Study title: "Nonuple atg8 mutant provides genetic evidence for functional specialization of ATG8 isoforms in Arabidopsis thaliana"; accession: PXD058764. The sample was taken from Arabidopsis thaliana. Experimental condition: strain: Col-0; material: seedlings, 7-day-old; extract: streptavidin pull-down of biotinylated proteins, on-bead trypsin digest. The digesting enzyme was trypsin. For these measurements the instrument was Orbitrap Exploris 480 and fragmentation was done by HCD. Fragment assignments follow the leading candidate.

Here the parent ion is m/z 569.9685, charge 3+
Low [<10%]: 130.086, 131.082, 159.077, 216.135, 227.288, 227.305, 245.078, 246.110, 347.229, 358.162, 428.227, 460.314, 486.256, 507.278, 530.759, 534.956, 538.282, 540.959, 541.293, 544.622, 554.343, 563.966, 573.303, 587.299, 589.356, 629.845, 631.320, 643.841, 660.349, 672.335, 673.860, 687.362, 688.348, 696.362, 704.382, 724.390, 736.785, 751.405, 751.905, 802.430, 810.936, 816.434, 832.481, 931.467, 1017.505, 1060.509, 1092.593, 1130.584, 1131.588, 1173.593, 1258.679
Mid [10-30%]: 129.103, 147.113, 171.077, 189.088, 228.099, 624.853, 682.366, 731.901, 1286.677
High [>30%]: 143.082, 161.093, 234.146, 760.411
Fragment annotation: y1 +K (147.113); y2 +S (234.146); y3 +L (347.229); y4 +L (460.314); y5 +E (589.356); y6 +D (704.382); y7 +K (832.481); y9 +PY (1092.593); y10++ +R (624.853); y11++ +D (682.366); y12++ +V (731.901); y13++ +G (760.411); y13+++ (507.278); y14++ +T (810.936); y14+++ (540.959); b2 +ST (189.088); b3 +G (246.110); y1-H2O (129.103); y1-NH3 (130.086); y2-H2O (216.135); y6-NH3 (687.362); y13-H2O++ (751.405); y13-NH3++ (751.905); y14-NH3++ (802.430); b2-H2O (171.077); b3-H2O (228.099); b12-H2O++ (672.335); a2 (161.093); prec-H2O+++ (563.966); int(TG-CO) (131.082); int(TG) (159.077); int(DE) (245.078); int(DEL) (358.162); int(GVDR) (428.227); int(KDEL) (486.256); y14+++ isotope (541.293)
Interpretation: STGVDRPYKDELLSK, confident
Theoretical neutral mass: 1706.8839 Da
Explained intensity: 73%
Backbone bonds with an ion: 13 of 14
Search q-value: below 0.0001